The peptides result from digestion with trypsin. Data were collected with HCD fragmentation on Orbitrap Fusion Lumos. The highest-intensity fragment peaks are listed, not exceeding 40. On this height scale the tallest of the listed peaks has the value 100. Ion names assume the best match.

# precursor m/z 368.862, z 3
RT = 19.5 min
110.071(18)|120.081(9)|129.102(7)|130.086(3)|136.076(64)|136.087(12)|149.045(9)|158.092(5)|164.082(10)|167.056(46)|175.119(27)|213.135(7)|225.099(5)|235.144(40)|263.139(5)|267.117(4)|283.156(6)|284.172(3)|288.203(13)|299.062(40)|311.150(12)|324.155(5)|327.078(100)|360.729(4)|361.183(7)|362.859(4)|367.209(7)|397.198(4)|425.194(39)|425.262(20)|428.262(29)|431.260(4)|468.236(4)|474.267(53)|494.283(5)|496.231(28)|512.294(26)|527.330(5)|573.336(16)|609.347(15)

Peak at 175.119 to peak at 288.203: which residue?
Observed difference: 113.084. Matching residue: leucine or isoleucine (L/I). Residue mass: 113.084.

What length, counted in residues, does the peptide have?
The peptide has 9 residues.

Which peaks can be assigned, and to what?
  110.07 H immonium
  120.08 F immonium
  136.09 a1
  158.09 y1-NH3
  164.08 b1
  175.12 y1
  213.14 y3^2+
  283.16 a2
  288.20 y2
  311.15 b2
  362.86 precursor-H2O^3+
  397.20 a3
  425.19 b3
  425.26 y3
  468.24 a4
  494.28 y4-H2O
  496.23 b4
  512.29 y4
  609.35 y5

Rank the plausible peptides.
1) [+26.0157]-HFNAPSHIR (prob. 85%)

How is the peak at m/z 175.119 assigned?
The peak at m/z 175.119 is y1: the last residue (R), charge 1+.

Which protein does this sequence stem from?
Large ribosomal subunit protein uL24 (RPL26, P61254), residues 18 to 26.

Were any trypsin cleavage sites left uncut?
It has none.